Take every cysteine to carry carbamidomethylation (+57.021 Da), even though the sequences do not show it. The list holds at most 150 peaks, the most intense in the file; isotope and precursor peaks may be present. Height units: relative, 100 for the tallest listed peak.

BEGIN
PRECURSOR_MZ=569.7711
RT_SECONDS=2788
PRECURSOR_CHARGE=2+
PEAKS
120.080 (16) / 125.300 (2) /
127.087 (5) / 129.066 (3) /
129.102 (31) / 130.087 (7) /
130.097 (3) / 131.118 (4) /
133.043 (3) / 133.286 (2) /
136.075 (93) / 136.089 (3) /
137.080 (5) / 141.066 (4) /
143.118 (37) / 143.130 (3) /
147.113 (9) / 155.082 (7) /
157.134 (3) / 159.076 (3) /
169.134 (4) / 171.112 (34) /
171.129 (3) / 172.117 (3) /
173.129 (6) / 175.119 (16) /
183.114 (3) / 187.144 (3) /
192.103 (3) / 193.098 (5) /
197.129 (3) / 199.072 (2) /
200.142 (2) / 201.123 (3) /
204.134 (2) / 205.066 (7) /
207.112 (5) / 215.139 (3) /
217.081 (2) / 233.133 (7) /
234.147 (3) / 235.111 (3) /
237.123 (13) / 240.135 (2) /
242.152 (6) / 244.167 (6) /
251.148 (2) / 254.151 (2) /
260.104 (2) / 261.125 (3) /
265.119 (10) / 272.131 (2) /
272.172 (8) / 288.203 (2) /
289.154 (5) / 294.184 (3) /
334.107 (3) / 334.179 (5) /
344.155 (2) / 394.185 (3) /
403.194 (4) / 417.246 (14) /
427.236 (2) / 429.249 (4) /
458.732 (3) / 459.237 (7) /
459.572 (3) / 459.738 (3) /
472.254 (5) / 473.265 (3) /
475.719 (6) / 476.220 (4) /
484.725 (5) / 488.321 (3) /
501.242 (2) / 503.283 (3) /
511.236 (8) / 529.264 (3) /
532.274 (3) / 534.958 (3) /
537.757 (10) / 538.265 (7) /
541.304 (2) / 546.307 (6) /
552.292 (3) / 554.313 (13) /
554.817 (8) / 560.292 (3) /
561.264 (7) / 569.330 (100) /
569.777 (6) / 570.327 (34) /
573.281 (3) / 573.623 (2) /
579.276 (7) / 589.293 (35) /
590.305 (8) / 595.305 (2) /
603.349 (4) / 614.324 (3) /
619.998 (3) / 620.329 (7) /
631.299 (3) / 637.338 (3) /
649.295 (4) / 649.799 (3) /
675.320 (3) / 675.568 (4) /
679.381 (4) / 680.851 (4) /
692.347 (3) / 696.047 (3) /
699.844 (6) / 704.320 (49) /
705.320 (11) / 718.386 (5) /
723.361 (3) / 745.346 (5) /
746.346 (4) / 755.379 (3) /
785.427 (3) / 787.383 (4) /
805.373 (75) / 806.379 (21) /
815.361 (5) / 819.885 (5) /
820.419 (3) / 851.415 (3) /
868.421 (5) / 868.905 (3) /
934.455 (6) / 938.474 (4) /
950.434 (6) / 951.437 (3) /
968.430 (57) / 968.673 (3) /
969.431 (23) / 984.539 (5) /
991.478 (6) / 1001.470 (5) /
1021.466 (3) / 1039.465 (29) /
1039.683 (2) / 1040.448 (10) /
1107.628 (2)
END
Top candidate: VAYTDGDLER
Probability: 99%
Mods: none
Elemental formula: C48H75N13O19
Calculated mass: 1137.5302 Da
Precursor error: -2.3 ppm
Share of listed intensity explained: 48%
Bond coverage: 8 of 9
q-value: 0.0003
Termini: one end was not made by the enzyme
Residues the ladder does not order: L8-E9
Marked peaks: 175.119 y1, 417.246 y3, 532.274 y4, 589.293 y5, 704.320 y6, 805.373 y7, 403.194 y7²⁺, 968.430 y8, 484.725 y8²⁺, 1039.465 y9, 171.112 b2, 334.179 b3, 344.155 y6-NH3²⁺, 394.185 y7-H2O²⁺, 950.434 y8-H2O, 475.719 y8-H2O²⁺, 1021.466 y9-H2O, 511.236 y9-H2O²⁺, 143.118 a2, 561.264 prec-NH3²⁺, 199.072 internal TD-H2O, 217.081 internal TD, 237.123 internal YT-CO, 265.119 internal YT, 136.075 imm(Y), 137.080 imm(Y)+i, 172.117 b2+i, 476.220 y8-H2O²⁺+i, 705.320 y6+i, 806.379 y7+i, 951.437 y8-H2O+i, 969.431 y8+i

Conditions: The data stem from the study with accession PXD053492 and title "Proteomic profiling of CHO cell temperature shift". The sample was prepared from Cricetulus griseus. Sample details: strain: CHO-K1 (monoclonal antibody producing); material: cells; medium: SFM-II; treatment: 37 °C (no shift). Protein cleavage by trypsin. Fragment spectra were generated by HCD and measured on Orbitrap Eclipse.